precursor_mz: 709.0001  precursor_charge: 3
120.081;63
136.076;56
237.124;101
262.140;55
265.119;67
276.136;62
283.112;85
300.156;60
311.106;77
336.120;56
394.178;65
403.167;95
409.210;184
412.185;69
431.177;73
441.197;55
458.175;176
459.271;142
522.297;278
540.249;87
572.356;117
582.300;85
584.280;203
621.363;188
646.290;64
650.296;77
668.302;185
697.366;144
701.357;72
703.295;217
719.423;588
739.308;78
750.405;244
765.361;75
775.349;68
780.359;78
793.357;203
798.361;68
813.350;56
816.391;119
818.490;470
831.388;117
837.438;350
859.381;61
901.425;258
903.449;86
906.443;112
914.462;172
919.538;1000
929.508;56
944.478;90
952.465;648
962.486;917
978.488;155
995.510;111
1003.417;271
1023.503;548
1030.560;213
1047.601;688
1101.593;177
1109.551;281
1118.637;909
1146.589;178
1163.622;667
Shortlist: {"TYFQQYGDVADSEVLFDK": "secure"}
Modifications: none
Molecular formula: C97H137N21O33
Calculated mass: 2123.9688 Da
Share of listed intensity explained: 28%
Neutral mass: 2123.978 Da
Matched peaks:
120.081  imm. F
136.076  imm. Y
237.124  a2
262.140  y2
265.119  b2
336.120  internal-YGD
394.178  b3-H2O
409.210  y3
412.185  b3
431.177  internal-DSEV
522.297  y4
540.249  b4
621.363  y5
650.296  b5-H2O
668.302  b5
750.405  y6
813.350  b6-H2O
837.438  y7
952.465  y8
1003.417  b8
1023.503  y9

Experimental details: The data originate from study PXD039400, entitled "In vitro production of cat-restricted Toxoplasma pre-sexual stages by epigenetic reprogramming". Species listed for the study: Homo sapiens and Toxoplasma gondii RH. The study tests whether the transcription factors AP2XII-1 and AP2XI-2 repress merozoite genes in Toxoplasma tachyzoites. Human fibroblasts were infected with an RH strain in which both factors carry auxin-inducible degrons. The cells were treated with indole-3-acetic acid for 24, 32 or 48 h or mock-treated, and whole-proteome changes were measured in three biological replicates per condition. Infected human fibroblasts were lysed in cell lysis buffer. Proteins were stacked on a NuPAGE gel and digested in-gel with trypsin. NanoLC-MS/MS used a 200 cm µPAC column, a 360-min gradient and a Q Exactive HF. Conditions of this sample: strain: RH AP2XII-1 mAID / AP2XI-2 mAID; material: infected human foreskin fibroblast cells; genotype: AP2XII-1 and AP2XI-2 conditional double knockdown (auxin-inducible degron); treatment: indole-3-acetic acid (AP2 depletion); time: 48 h; medium: DMEM with 10% fetal bovine serum. Enzymatic digestion was performed using trypsin. Which instrument? Q Exactive HF.